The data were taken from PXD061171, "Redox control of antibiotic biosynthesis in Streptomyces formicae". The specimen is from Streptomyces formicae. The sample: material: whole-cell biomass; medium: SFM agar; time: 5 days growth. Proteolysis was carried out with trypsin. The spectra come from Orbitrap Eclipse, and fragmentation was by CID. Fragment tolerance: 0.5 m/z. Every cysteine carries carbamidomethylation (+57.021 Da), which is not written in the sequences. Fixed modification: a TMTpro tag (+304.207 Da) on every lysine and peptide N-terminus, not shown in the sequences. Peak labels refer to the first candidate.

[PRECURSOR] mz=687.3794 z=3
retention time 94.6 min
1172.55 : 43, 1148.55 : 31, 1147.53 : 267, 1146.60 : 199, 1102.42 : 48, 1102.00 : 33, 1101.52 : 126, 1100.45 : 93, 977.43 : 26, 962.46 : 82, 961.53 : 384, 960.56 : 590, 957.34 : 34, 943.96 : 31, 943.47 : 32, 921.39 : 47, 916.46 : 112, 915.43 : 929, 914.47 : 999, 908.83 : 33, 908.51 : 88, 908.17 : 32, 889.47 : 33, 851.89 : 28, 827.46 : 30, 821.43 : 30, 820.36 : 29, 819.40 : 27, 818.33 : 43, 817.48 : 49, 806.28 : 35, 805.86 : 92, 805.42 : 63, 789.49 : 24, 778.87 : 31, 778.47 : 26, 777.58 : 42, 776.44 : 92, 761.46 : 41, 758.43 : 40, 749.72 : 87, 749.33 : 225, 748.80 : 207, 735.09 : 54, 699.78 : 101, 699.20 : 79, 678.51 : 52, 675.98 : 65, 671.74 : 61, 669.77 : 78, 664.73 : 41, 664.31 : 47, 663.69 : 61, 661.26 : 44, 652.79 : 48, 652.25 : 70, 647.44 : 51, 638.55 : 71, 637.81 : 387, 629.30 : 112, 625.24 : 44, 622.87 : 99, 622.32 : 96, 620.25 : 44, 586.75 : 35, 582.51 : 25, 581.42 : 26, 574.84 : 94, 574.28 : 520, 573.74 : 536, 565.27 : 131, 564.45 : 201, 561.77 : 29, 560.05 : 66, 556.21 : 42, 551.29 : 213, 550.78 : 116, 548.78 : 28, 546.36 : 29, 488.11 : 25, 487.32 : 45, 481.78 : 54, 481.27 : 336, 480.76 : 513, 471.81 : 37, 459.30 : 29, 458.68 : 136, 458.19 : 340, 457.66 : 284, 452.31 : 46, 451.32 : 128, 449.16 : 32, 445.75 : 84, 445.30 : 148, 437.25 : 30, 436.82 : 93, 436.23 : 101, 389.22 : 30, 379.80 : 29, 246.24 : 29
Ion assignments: y2 (246.24), y4 (487.32), y7 (817.48), y8 (914.47), y8^2 (458.19), y9 (1100.45), y9^2 (550.78), b5 (776.44), b6 (889.47), b6^2 (445.30), b7 (960.56), b7^2 (480.76), b8 (1146.60), b8^2 (573.74), b9^2 (622.32), b5-18 (758.43), b5 isotope (777.58), b7 isotope (961.53)
Potential peptides: {"ELAGTLAWPGSWQIAR": "85%", "other": "15%"}
Theoretical neutral mass: 2059.1175 Da
Backbone bonds with an ion: 7 of 15
Protein match: L-2-hydroxyglutarate oxidase (KY5_3857, A0A291QBP2)
Measured neutral mass: 2059.116 Da